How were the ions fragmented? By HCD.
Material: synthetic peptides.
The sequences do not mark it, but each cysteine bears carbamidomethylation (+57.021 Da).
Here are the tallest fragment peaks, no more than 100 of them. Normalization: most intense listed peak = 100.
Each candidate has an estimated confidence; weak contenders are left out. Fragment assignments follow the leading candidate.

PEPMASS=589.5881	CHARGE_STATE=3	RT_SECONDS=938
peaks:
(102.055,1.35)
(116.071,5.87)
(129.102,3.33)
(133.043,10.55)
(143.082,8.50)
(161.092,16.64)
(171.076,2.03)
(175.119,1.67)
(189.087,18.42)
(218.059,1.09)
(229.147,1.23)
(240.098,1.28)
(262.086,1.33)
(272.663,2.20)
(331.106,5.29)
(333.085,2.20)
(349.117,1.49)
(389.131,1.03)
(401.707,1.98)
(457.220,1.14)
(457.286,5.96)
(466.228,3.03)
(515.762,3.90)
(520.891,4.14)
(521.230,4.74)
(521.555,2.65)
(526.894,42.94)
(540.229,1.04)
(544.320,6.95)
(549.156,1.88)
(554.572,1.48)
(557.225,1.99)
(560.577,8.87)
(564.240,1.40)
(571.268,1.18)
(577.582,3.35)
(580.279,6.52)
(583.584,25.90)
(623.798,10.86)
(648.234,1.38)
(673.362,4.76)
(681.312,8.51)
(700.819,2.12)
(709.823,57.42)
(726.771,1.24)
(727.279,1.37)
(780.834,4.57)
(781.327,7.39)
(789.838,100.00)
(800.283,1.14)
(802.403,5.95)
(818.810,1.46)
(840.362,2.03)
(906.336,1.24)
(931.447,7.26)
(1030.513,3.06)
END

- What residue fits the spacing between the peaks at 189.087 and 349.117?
  For a gap of 160.030, the match is cysteine (C) with carbamidomethylation, with residue mass 160.031.

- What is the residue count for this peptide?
  Length: 16 residues.

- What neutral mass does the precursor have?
  Taking the proton mass 1.00728 off the m/z and then multiplying by 3 gives 1765.742 Da.

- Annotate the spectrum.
  102.055 Imm-E, 133.043 Imm-C(cam), 161.092 a2, 171.076 b2-H2O, 175.119 y1, 189.087 b2, 218.059 internal-CG, 229.147 y4(2+), 262.086 internal-TC, 272.663 y5(2+), 331.106 b3-H2O, 333.085 internal-CGD, 349.117 b3, 389.131 internal-GDSE, 401.707 y7(2+), 457.220 y8-H2O(2+), 457.286 y4, 466.228 y8(2+), 515.762 y9(2+), 526.894 y14(3+), 544.320 y5, 560.577 y15(3+), 580.279 y10(2+), 583.584 parent-H2O(3+), 623.798 y11(2+), 673.362 y6, 681.312 y12(2+), 700.819 y13-H2O(2+), 709.823 y13(2+), 780.834 y14-H2O(2+), 781.327 y14-NH3(2+), 789.838 y14(2+), 802.403 y7, 840.362 y15(2+), 931.447 y8, 1030.513 y9

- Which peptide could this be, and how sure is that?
  1. STCGDSEVEEESPGKR (99%)